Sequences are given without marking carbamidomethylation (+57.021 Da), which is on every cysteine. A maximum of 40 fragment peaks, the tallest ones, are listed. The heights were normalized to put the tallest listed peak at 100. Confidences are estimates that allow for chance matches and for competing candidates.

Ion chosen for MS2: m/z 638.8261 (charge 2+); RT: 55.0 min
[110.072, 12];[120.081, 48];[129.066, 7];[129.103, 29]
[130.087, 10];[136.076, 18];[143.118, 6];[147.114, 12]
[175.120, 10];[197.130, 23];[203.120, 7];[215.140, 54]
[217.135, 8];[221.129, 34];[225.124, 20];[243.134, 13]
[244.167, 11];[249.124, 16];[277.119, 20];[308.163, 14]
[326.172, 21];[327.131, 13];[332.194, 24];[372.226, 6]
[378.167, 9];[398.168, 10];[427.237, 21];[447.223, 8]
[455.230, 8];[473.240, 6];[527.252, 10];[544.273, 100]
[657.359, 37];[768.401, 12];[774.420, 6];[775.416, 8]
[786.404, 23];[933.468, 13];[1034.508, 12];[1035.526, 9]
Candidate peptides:
- ELTFELPDNAK [50%]
- EITFELPDNAK [50%]
Assignments under the best match: [(120.081, "imm F"), (129.103, "y1-H2O"), (130.087, "y1-NH3"), (147.114, "y1"), (215.140, "a2"), (221.129, "TF-CO internal"), (225.124, "b2-H2O"), (243.134, "b2"), (249.124, "TF internal"), (277.119, "FE internal"), (326.172, "b3-H2O"), (327.131, "PDN internal"), (332.194, "y3"), (378.167, "TFE internal"), (398.168, "PDNA internal"), (447.223, "y4"), (473.240, "b4-H2O"), (527.252, "y5-NH3"), (544.273, "y5"), (657.359, "y6"), (768.401, "y7-H2O"), (786.404, "y7"), (933.468, "y8"), (1034.508, "y9")]

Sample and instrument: The biological source of the sample is Homo sapiens. MS2 fragmentation method: HCD.